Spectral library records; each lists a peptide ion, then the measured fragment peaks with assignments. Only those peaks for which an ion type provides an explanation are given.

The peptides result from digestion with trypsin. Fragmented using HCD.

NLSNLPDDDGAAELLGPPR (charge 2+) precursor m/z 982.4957
200.139 9 a2
202.082 5 int. SN
228.134 12 b2
297.156 4 b3-H2O
315.166 6 b3
369.224 5 y3
411.199 8 b4-H2O
412.183 3 b4-NH3
426.246 12 y4
429.209 7 b4
443.141 2 int. PDDD
514.298 4 a5
524.283 2 b5-H2O
525.266 5 b5-NH3
539.330 5 y5
542.293 17 b5
652.414 5 y6
711.846 9 y14²⁺
768.388 3 y15²⁺
781.456 3 y7
852.493 5 y8
923.530 2 y9
980.551 12 y10
1095.578 6 y11
1210.604 7 y12
1325.630 5 y13
1404.672 3 y14-H2O
1422.683 100 y14
1535.766 7 y15
1649.810 4 y16
1736.841 3 y17
Estimated probability: 0.90

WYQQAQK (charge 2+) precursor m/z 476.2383
101.071 13 imm Q
129.102 40 y1-H2O
130.086 13 y1-NH3
136.076 22 imm Y
147.113 27 y1
159.092 100 imm W
200.103 8 int. QA
257.161 7 y2-H2O
258.145 19 y2-NH3
275.171 11 y2
292.129 10 int. YQ
322.155 43 a2
328.161 14 int. QQA
346.208 24 y3
350.150 7 b2
420.188 7 int. YQQ
456.256 8 y4-H2O
457.241 14 y4-NH3
461.182 6 b3-NH3
467.724 26 precursor-NH3²⁺
474.267 24 y4
491.225 9 int. YQQA
585.299 36 y5-NH3
589.240 14 b4-NH3
602.325 47 y5
660.277 12 b5-NH3
748.362 8 y6-NH3
765.388 94 y6
Estimated probability: 0.99

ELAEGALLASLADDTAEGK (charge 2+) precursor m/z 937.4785
186.123 7 y2-H2O
201.087 9 int. AE
204.134 10 y2
215.139 13 a2
242.150 4 int. GAL
243.134 13 b2
258.108 15 int. AEG
296.160 8 b3-H2O
314.171 10 b3
315.166 5 y3-H2O
329.146 6 int. AEGA
333.177 6 y3
371.192 8 int. LAEG
404.214 9 y4
443.213 4 b4
482.224 16 b5-H2O
500.235 5 b5
505.262 16 y5
543.277 7 a6
553.261 21 b6-H2O
571.272 23 b6
620.288 15 y6
656.361 8 a7
666.345 13 b7-H2O
684.356 20 b7
735.315 18 y7
779.430 4 b8-H2O
797.440 9 b8
806.352 33 y8
868.477 5 b9
919.436 21 y9
988.458 5 y10-H2O
1006.468 69 y10
1059.495 6 y11-H2O
1077.505 100 y11
1172.577 4 y12-H2O
1190.589 73 y12
1303.672 38 y13
1374.710 11 y14
1431.730 28 y15
1560.770 9 y16
1631.810 5 y17
Estimated probability: 0.99

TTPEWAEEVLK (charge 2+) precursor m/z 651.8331
129.102 12 y1-H2O
130.086 19 y1-NH3
147.113 14 y1
159.092 18 imm W
175.108 23 a2
199.108 24 int. TP
203.102 18 b2
227.102 35 int. PE
260.197 8 y2
413.182 8 int. PEW
488.308 5 y4
541.779 4 y9-H2O²⁺
550.784 100 y9²⁺
615.276 5 b5
617.350 10 y5
688.387 21 y6
742.304 12 int. PEWAEE
874.466 73 y7
1003.508 29 y8
1100.560 53 y9
Estimated probability: 0.99